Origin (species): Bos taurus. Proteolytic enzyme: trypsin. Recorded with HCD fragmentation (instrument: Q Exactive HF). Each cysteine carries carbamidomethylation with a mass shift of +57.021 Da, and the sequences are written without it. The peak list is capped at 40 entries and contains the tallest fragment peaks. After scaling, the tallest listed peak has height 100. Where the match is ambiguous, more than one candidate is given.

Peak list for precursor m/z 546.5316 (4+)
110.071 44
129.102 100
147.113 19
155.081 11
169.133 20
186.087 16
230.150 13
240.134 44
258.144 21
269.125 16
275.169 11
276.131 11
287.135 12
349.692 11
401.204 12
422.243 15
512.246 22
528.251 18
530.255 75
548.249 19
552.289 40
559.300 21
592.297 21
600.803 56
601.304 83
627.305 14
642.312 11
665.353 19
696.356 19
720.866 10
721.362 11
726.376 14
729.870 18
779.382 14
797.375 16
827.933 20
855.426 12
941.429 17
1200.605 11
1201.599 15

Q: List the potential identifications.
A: GGATKDPVEKPGNVHHHFQK
Reliability: 99%
Not ruled out: none

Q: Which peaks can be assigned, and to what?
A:
- 147.113: y1
- 275.169: y2
- 422.243: y3
- 559.300: y4
- 696.356: y5
- 552.289: y9++
- 1200.605: y10
- 600.803: y10++
- 186.087: b3
- 287.135: b4
- 530.255: b6
- 627.305: b7
- 726.376: b8
- 855.426: b9
- 129.102: y1-H2O
- 258.144: y2-NH3
- 592.297: y10-NH3++
- 720.866: y12-NH3++
- 269.125: b4-H2O
- 512.246: b6-H2O
- 155.081: int PG
- 230.150: int TK
- 276.131: int FQ
- 642.312: int PGNVHH
- 110.071: imm H
- 721.362: y12-NH3++ iso1
- 1201.599: y10 iso1